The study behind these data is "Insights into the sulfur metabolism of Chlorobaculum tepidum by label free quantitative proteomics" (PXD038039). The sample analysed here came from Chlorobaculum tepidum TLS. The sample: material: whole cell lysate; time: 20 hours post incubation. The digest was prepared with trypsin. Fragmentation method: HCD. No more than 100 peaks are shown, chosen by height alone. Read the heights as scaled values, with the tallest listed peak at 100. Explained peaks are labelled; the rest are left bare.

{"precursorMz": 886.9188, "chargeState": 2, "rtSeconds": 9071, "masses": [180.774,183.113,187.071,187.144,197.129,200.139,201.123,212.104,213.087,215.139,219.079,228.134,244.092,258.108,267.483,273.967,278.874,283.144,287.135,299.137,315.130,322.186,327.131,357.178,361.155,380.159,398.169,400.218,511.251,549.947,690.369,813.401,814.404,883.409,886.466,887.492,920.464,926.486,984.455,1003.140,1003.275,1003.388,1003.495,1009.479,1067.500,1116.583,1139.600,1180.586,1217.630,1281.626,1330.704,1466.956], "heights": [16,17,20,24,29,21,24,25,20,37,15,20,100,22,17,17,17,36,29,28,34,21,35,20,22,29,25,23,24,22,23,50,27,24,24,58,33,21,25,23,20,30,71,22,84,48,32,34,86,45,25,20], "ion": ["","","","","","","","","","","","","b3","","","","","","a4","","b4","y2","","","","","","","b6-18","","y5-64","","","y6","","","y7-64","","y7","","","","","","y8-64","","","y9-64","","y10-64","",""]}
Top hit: GADALTIM[+15.9949]TEWM[+15.9949]VFR
Conf.: 0.90
Also possible: none
Modifications: oxidation on M8 and oxidation on M12 | Calculated mass: 1771.8273 Da | Precursor mass error: -2.4 ppm | Bonds covered: 5 of 14 | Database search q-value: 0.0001 | Species: Chlorobaculum tepidum | Precursor neutral mass: 1771.823 Da